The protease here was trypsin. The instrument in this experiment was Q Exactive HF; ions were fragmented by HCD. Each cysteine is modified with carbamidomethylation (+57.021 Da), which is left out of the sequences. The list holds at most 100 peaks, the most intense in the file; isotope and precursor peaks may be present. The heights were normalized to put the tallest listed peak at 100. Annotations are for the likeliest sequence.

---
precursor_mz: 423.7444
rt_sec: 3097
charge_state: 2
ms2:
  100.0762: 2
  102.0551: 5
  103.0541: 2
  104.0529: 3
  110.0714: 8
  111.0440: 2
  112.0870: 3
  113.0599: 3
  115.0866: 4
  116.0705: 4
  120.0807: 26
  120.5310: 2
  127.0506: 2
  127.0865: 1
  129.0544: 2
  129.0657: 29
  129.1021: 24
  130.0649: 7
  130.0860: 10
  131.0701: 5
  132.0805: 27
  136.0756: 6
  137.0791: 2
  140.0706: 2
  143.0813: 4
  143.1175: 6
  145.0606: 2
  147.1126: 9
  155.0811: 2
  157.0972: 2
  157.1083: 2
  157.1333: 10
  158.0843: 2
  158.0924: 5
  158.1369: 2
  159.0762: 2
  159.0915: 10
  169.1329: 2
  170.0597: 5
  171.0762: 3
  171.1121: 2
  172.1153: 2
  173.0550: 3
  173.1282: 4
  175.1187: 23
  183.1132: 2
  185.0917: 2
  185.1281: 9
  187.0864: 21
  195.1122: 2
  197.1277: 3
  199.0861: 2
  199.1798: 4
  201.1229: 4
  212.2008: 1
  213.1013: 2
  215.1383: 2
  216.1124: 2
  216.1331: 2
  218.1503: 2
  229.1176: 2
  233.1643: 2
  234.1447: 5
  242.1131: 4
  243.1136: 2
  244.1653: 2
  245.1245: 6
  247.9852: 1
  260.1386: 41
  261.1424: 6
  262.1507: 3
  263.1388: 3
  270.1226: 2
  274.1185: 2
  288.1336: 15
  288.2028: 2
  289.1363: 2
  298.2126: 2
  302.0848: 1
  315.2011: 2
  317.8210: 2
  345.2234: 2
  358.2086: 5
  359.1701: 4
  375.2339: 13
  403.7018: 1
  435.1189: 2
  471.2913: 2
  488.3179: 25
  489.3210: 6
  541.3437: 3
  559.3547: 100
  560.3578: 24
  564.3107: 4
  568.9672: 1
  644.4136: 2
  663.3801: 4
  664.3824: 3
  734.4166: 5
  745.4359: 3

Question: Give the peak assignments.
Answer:
mz,ion
175.1187,y(1)
262.1507,y(2)
375.2339,y(3)
488.3179,y(4)
559.3547,y(5)
745.4359,y(6)
288.1336,b(2)
359.1701,b(3)
157.1083,y(1)-H2O
158.0924,y(1)-NH3
245.1245,y(2)-NH3
358.2086,y(3)-NH3
471.2913,y(4)-NH3
541.3437,y(5)-H2O
270.1226,b(2)-H2O
260.1386,a(2)
157.1333,internal AL-CO
173.1282,internal LS-CO
183.1132,internal LS-H2O
185.1281,internal AL
201.1229,internal LS
298.2126,internal ALL
112.0870,imm. R-NH3
159.0915,imm. W
158.1369,internal AL-CO+i
261.1424,a(2)+i
289.1363,b(2)+i
489.3210,y(4)+i
560.3578,y(5)+i

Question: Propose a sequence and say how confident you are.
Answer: TWALLSR
Reliability: secure, 99%

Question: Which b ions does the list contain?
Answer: b2 and b3.

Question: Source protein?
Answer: Ras-specific guanine nucleotide-releasing factor RalGPS2 (Ralgps2, Q9ERD6), residues 158 to 164.